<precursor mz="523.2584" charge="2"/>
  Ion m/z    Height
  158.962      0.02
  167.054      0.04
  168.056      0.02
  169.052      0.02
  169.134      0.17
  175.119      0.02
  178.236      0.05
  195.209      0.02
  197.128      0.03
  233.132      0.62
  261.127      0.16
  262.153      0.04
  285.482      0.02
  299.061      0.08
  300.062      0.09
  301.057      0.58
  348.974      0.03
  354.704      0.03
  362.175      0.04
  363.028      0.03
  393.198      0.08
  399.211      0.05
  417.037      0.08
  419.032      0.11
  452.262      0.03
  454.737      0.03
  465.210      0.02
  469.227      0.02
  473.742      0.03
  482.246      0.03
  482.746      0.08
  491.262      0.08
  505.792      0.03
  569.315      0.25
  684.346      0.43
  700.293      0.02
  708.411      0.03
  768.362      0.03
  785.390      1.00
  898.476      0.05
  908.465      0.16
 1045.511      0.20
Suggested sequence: M(+15.99)ITN(+0.98)GIHSR
Reliability: high
Modifications: oxidation on M1 and deamidation on N4 | Elemental formula: C42H72N14O15S | Calculated monoisotopic mass: 1044.5022 Da | Mass error: +0.0 ppm | Matched intensity: 62% | Bond coverage: 7 of 8 | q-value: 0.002 | Residues the ladder does not order: G5-I6
Peak annotations:
mz,ion
175.119,y1
197.128,b2-CH4SO
233.132,a2
261.127,b2
262.153,y2
362.175,b3
393.198,y7^2+
399.211,y3
491.262,p-CH4SO^2+
569.315,y5
684.346,y6
768.362,y7-NH3
785.390,y7
898.476,y8
1045.511,p

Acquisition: Species listed for the study: Spodoptera frugiperda and Trichoplusia ni. The sample: strain: High Five; material: cells; extract: tryptic peptides, high pH reversed-phase prefractionated; method: MaxQuant Andromeda peak list, HCD FTMS. The protein sample was treated with trypsin for digestion. The peak lists were processed by MaxQuant, which moves fragments of known charge to their 1+ m/z.